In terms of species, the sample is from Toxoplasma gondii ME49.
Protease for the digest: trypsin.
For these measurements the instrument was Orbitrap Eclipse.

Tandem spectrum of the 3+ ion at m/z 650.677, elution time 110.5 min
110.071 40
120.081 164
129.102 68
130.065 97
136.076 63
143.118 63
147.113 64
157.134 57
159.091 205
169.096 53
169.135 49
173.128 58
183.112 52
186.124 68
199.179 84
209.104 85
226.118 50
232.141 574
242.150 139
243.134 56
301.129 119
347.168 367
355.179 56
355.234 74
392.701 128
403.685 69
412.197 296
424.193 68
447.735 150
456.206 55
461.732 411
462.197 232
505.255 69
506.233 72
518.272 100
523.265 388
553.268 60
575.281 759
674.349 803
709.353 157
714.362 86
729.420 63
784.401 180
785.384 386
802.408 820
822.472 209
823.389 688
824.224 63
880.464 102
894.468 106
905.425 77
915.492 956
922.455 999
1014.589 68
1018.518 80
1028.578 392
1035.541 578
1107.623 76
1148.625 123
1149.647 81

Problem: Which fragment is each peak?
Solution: 232.14: y2 +GR, 347.17: y3 +D, 462.20: y4 +D, 575.28: y5 +L, 674.35: y6 +V, 802.41: y7 +Q, 915.49: y8 +L, 1028.58: y9 +L, 209.10: b2 +AH, 424.19: b4 +SQ, 523.27: b5 +V, 355.18: b6(2+) +W, 823.39: b7 +N, 412.20: b7(2+), 922.46: b8 +V, 461.73: b8(2+), 1035.54: b9 +L, 518.27: b9(2+), 1148.63: b10 +L, 784.40: y7-18, 785.38: y7-17, 392.70: y7-18(2+), 505.26: b5-18, 506.23: b5-17, 403.69: b7-17(2+), 905.43: b8-17, 1018.52: b9-17, 894.47: a8, 242.15: int. LQ, 301.13: int. WN, 355.23: int. LLQ, 110.07: immonium H, 159.09: immonium W

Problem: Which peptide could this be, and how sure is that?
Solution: AHSQVWNVLLQVLDDGR
Certainty: 0.99

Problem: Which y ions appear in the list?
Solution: y2, y3, y4, y5, y6, y7, y8 and y9.